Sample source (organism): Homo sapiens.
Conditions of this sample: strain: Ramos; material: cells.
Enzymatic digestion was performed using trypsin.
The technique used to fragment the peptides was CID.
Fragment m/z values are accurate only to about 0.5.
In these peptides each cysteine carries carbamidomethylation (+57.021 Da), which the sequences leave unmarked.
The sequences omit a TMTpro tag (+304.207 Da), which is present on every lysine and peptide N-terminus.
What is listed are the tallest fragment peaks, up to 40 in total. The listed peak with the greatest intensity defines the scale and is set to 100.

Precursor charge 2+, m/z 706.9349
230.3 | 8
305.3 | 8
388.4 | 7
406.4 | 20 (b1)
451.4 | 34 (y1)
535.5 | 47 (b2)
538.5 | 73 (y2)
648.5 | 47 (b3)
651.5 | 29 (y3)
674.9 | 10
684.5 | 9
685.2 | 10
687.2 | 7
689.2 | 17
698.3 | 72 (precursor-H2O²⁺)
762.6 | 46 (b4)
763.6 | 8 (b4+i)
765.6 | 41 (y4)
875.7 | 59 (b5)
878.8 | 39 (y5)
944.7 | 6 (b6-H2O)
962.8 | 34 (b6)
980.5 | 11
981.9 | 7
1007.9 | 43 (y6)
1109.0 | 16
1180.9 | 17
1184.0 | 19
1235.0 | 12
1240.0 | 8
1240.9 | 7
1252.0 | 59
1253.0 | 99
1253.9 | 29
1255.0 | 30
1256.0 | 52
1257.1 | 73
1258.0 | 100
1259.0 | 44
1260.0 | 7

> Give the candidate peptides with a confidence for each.
1. TELNLSK, probability 99%

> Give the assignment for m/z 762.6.
The ion at m/z 762.6 is b4, corresponding to the first 4 residues (TELN), charge 1+.

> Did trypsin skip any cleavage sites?
Zero.